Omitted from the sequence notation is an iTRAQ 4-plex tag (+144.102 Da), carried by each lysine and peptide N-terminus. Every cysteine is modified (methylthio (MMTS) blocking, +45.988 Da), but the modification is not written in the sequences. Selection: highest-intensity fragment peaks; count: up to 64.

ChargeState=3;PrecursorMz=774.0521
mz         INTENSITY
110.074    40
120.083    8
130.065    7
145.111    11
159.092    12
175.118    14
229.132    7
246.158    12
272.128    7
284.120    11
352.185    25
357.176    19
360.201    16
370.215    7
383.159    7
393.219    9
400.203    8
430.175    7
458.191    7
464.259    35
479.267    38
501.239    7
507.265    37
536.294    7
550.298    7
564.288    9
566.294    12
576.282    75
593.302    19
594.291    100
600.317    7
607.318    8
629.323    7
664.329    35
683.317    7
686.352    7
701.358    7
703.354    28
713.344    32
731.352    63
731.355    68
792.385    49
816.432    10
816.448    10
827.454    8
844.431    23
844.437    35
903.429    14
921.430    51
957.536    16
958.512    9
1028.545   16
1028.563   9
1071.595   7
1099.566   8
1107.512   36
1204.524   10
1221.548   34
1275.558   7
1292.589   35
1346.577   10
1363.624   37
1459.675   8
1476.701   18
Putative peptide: TNFSHLLAANWEQAEAFAR
Confidence: confident
Formula: C102[13C]3H154N29[15N]O30
Mass error: -7.5 ppm
Explained intensity: 75%
Bond coverage: 17 of 18
Residues whose order the peaks leave open: F17-A18
Peak identities:
| m/z | ion |
|---|---|
| 110.074 | imm H |
| 120.083 | imm F |
| 159.092 | imm W |
| 175.118 | y1 |
| 229.132 | y2-NH3 |
| 246.158 | b1 |
| 357.176 | b5-H2O^2 |
| 360.201 | b2 |
| 393.219 | y3 |
| 464.259 | y4 |
| 479.267 | b7^2 |
| 507.265 | b3 |
| 550.298 | b9^2 |
| 576.282 | b4-H2O |
| 593.302 | y5 |
| 594.291 | b4 |
| 607.318 | b10^2 |
| 664.329 | y6 |
| 703.354 | a5 |
| 713.344 | b5-H2O |
| 731.355 | b5 |
| 792.385 | y7 |
| 844.437 | b6 |
| 903.429 | y8-H2O |
| 921.430 | y8 |
| 957.536 | b7 |
| 1028.563 | b8 |
| 1107.512 | y9 |
| 1204.524 | y10-NH3 |
| 1221.548 | y10 |
| 1275.558 | y11-NH3 |
| 1292.589 | y11 |
| 1346.577 | y12-NH3 |
| 1363.624 | y12 |
| 1459.675 | y13-NH3 |
| 1476.701 | y13 |

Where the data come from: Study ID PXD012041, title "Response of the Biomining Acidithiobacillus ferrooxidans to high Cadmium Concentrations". Sample species: Acidithiobacillus ferrooxidans ATCC 53993. The sample: strain: ATCC 53993; material: cells; itraq mix: control (114), adapted to 100 mM CdSO4 (115), 60 min shock in 75 mM CdSO4 (116). The proteins had been digested by trypsin. Mass spectrometer: TripleTOF 5600.